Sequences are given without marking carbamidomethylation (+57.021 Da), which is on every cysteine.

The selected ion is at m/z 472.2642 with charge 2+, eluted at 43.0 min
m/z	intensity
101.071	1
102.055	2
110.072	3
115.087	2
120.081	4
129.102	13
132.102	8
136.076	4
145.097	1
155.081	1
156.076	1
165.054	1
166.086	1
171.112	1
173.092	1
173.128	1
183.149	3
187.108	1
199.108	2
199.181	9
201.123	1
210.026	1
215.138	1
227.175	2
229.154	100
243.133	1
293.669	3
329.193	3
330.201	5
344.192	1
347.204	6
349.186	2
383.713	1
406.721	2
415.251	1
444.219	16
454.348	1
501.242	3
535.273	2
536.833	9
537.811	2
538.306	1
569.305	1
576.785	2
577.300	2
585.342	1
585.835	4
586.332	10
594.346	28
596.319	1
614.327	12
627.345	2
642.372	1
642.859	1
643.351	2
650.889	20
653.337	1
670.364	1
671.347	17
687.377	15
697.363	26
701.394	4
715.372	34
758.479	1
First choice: TARN[+0.9840]GITPL [99%]
Precursor mass error: +0.4 ppm
Cleavages seen: 7 of 8
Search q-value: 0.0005
Source protein: Ankyrin-2 (ANK2, Q01484)
Species: Homo sapiens
Neutral mass: 942.514 Da
Peak annotations:
m/z 229.154: y2
m/z 715.372: b7
m/z 697.363: b7-H2O
m/z 444.219: b4
m/z 687.377: a7
m/z 614.327: b6
m/z 586.332: a6
m/z 132.102: y1
m/z 330.201: y3
m/z 329.193: b3
m/z 501.242: b5
m/z 199.108: internal TP
m/z 406.721: b8++
m/z 349.186: b7-H2O++
m/z 173.092: b2
m/z 155.081: b2-H2O
m/z 145.097: a2
m/z 596.319: b6-H2O
m/z 171.112: internal GI
m/z 215.138: internal IT

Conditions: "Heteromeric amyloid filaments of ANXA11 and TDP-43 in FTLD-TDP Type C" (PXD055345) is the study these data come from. Organism: Homo sapiens. Sample conditions: material: prefrontal cortex, sarkosyl-insoluble filament extract; clinical group: FTLD-TDP type C; extract: sarkosyl-insoluble, chymotrypsin digest; fraction: 1. The proteins were cleaved with chymotrypsin. Note that the data were acquired on Q Exactive Plus with HCD fragmentation.